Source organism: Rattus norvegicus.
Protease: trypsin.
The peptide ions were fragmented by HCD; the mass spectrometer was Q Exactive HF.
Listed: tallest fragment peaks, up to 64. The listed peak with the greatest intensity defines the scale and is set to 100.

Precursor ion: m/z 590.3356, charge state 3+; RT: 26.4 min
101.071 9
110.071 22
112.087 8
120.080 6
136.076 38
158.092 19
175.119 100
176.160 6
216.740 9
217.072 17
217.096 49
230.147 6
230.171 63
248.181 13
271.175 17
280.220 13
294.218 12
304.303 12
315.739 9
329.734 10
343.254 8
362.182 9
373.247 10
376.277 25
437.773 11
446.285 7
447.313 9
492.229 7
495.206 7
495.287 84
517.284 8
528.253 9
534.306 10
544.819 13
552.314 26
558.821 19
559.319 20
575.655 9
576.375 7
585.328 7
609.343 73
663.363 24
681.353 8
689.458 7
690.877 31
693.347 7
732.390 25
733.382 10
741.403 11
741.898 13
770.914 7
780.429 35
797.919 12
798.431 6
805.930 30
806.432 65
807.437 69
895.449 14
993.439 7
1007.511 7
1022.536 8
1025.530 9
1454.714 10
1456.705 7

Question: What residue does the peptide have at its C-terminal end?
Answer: R, arginine.

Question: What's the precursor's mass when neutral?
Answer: 1767.985 Da. Working: subtract the proton mass 1.00728 from the m/z, then multiply by 3.

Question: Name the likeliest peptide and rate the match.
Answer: {"[TMT6plex]-K[TMT6plex]ASEDVEYTLR": 0.99}

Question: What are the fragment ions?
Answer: 175.119 -> y1, 495.287 -> b5++, 609.343 -> b7++, 230.171 -> whole tag, 136.076 -> immonium Y, 780.429 -> y6, 690.877 -> b8++, 552.314 -> y4, 732.390 -> b9-H2O++, 158.092 -> y1-NH3, 271.175 -> y2-NH3, 895.449 -> y7, 544.819 -> b6++, 741.898 -> b9++ 13C, 294.218 -> b1++, 741.403 -> b9++, 437.773 -> b4++, 329.734 -> b2++, 534.306 -> y4-H2O, 373.247 -> b3++, 112.087 -> immonium R-NH3, 681.353 -> y5

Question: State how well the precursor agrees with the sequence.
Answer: The m/z calculates to 590.3330, so the error is +4.4 ppm.

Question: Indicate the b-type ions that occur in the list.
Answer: b1, b2, b3, b4, b5, b6, b7, b8 and b9.

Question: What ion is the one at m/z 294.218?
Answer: m/z 294.218 is assigned as b1++, that is, the first residue (K), charge 2+.